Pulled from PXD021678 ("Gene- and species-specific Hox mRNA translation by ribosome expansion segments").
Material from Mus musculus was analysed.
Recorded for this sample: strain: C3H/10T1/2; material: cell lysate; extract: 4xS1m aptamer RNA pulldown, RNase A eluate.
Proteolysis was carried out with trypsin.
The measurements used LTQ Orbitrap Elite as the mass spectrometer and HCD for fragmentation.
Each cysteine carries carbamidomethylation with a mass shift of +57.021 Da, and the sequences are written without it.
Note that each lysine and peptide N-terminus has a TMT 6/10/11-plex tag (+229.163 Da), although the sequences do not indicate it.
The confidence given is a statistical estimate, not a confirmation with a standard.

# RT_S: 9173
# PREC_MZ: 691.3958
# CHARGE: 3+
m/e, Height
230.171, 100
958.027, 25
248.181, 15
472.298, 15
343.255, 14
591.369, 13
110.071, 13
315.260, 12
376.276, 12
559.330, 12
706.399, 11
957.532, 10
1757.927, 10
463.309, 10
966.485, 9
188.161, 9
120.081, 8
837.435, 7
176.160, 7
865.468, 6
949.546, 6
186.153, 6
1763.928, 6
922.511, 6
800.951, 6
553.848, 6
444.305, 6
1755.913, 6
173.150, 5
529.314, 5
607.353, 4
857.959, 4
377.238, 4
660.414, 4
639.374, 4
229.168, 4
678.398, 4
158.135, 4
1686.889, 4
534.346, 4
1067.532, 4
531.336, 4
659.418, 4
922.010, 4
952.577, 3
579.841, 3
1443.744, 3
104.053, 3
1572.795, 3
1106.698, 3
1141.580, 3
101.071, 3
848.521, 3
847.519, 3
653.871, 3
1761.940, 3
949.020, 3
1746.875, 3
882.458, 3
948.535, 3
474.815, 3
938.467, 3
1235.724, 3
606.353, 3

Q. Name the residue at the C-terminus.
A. K, lysine.

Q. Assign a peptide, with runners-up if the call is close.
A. LESFMETGKGASK
Chance of being right: 99%

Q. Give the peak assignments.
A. [(104.053, "immonium M"), (120.081, "immonium F"), (230.171, "whole tag"), (315.260, "a1"), (343.255, "b1"), (376.276, "y1"), (444.305, "a2"), (463.309, "y2"), (472.298, "b2"), (474.815, "y5++"), (531.336, "a3"), (534.346, "y3"), (553.848, "y7++"), (559.330, "b3"), (591.369, "y4"), (706.399, "b4"), (800.951, "y11++"), (837.435, "b5"), (865.468, "y12++"), (966.485, "b6"), (1067.532, "b7"), (1106.698, "y7")]

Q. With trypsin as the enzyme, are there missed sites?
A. 1; cleavage was missed after K9.

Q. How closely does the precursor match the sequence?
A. Compared with the calculated m/z (691.3937), the error amounts to +3.1 ppm.

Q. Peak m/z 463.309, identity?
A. That's y2 at m/z 463.309, in other words the last 2 residues (SK), charge 1+.

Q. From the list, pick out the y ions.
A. y1, y2, y3, y4, y5, y7, y11 and y12.